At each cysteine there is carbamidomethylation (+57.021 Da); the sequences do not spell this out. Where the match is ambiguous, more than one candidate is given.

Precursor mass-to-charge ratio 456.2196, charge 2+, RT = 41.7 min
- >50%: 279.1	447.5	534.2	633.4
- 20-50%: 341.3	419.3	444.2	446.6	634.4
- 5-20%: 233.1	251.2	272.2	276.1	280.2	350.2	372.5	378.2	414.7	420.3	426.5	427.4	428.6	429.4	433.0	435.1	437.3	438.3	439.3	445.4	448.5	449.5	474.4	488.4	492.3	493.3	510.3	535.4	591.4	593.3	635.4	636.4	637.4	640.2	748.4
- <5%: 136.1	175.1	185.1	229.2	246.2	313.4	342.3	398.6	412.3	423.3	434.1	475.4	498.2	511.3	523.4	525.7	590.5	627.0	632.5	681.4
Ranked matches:
  YDVDFPR, probability 0.99
Chemical formula: C42H58N10O13
Calculated mass: 910.4185 Da
Matched intensity: 51%
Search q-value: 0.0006
Peptide ends: one end was not made by the enzyme
Order taken from the database: none
Assignments: 175.1 is y1 | 251.2 is a2 | 272.2 is y2 | 279.1 is b2 | 350.2 is a3 | 378.2 is b3 | 419.3 is y3 | 420.3 is y3 M+1 | 447.5 is parent-18(2+) | 493.3 is b4 | 534.2 is y4 | 535.4 is y4 M+1 | 633.4 is y5 | 634.4 is y5 M+1 | 748.4 is y6

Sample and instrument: Source species: Homo sapiens. Experimental condition: strain: Calu-3; material: lung epithelial cells. Proteolytic enzyme: trypsin. The fragmentation method was CID, and the measurements were made on LTQ Orbitrap Velos. The fragment scans are low resolution (about ±0.5 m/z).